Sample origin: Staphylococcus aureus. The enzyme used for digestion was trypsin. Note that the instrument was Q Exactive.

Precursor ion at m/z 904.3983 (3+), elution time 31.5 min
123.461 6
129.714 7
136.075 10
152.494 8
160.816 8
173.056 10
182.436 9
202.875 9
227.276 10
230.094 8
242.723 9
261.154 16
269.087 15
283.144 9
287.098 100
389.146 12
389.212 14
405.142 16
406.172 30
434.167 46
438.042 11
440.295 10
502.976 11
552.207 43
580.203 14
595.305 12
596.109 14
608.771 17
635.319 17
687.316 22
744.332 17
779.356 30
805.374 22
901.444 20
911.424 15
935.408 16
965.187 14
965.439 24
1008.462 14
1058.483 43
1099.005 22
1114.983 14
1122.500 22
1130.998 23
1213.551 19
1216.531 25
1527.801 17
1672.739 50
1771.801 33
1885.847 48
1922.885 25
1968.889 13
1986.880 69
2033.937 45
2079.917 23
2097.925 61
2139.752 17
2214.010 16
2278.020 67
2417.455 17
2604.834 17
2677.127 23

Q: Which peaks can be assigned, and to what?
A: {"261.154": "y2", "389.212": "y3", "635.319": "y5", "965.439": "y9", "1216.531": "y11", "608.771": "y11^2", "779.356": "y15^2", "1672.739": "y16", "1771.801": "y17", "1885.847": "y18", "1986.880": "y19", "2278.020": "y21", "173.056": "b2", "287.098": "b3", "434.167": "b4", "1922.885": "y19-CH4SO", "1968.889": "y19-H2O", "2097.925": "y20-NH3", "2214.010": "y21-CH4SO", "1130.998": "y21-NH3^2", "269.087": "b3-H2O", "580.203": "b5-NH3", "406.172": "a4", "136.075": "imm. Y"}

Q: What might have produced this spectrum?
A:
1. DGNFYQTNVDANGVNHGGSEM(+15.99)VQNK - very high, 99%

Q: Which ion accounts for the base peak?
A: m/z 287.098 is labelled b3, which refers to the first 3 residues (DGN), charge 1+.